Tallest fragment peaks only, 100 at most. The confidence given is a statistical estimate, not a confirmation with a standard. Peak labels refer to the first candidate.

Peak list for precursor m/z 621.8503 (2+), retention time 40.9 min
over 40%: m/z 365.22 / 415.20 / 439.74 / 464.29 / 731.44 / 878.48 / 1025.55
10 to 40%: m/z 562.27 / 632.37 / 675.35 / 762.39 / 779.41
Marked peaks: {"439.74": "y8 2+", "365.22": "b4", "878.48": "b9", "1025.55": "b10"}
Rank 1: LPGPNQLASFAK [unlikely, 35%] / other [likely, 65%]

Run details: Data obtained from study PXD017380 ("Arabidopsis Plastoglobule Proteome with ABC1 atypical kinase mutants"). The material is from Arabidopsis thaliana. Recorded for this sample: strain: Col-0; time: 2.5 weeks growth; medium: soil, 16 hour photoperiod. Digested with trypsin. The instrument was Q Exactive.